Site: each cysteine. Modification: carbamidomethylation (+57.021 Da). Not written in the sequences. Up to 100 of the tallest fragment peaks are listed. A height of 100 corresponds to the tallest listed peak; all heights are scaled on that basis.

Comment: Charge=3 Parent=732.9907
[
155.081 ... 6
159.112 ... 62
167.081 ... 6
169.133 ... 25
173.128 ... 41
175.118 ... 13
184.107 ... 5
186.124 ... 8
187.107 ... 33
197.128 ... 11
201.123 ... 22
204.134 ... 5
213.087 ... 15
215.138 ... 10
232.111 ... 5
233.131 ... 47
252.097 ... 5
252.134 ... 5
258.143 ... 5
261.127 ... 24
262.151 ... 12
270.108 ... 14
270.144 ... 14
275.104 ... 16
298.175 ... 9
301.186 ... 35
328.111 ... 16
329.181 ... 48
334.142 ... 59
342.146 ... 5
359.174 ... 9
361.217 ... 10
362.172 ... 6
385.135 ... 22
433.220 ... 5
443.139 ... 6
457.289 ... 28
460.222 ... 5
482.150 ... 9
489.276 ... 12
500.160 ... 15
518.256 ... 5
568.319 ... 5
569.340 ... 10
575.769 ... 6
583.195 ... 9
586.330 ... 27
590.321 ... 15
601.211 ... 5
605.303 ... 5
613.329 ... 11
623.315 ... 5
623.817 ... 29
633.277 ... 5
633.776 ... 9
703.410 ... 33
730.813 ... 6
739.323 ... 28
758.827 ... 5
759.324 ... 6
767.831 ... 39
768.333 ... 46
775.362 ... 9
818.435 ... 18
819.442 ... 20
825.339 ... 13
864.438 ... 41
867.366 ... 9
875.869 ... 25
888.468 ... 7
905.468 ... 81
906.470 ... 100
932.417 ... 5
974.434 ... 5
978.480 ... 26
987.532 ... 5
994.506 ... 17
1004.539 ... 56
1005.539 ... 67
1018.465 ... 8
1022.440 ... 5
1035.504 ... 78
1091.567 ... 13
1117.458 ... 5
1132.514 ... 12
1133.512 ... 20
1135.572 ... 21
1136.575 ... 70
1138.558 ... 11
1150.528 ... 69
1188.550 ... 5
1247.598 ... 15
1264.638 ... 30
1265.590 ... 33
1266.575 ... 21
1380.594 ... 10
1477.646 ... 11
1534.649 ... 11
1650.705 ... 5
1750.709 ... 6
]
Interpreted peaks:
204.13  y(2) +GK
301.19  y(3) +P
457.29  y(4) +R
586.33  y(5) +E
864.44  y(7) +MF
978.48  y(8) +N
1035.50  y(9) +G
518.26  y(9)++
1150.53  y(10) +N[Deamidated]
575.77  y(10)++
633.28  y(11)++ +D
1380.59  y(12) +D
1477.65  y(13) +P
739.32  y(13)++
1534.65  y(14) +G
767.83  y(14)++
825.34  y(15)++ +D
875.87  y(16)++ +T
187.11  b(2) +SV
334.14  b(3) +M[Oxidation]
186.12  y(2)-H2O
568.32  y(5)-H2O
1018.47  y(9)-NH3
1132.51  y(10)-H2O
1133.51  y(10)-NH3
730.81  y(13)-NH3++
758.83  y(14)-H2O++
759.32  y(14)-NH3++
270.14  b(3)-CH4SO
159.11  a(2)
270.11  int. DGP
328.11  int. PDD
362.17  int. M[Oxidation]IT
385.14  int. DGPD
433.22  int. FER
443.14  int. PDDN[Deamidated]
500.16  int. PDDN[Deamidated]G
768.33  y(14)++ iso1
Interpretation: SVM[Oxidation]ITDGPDDN[Deamidated]GNMFERPGK
Match confidence: 99%
PTMs: oxidation on M3 and deamidation on N11 | Molecular formula: C90H141N25O35S2 | Monoisotopic mass: 2195.9463 Da | Backbone bonds with an ion: 16 of 19 | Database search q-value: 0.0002 | Source protein: CYC1 (MEDL_29731, A0A8S3S9P6) | Position in protein: 131-150 | Residues whose order the peaks leave open: S1-V2, M14-F15, G19-K20

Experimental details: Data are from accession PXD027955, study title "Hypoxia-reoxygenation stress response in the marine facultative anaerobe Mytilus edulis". Organism of origin: Mytilus edulis. The sample: material: digestive gland mitochondria; extract: phosphoprotein enrichment; treatment: hypoxia-reoxygenation (10 min anoxia, 15 min reoxygenation). Protease used: trypsin. The mass spectrometer used for acquisition was Q Exactive.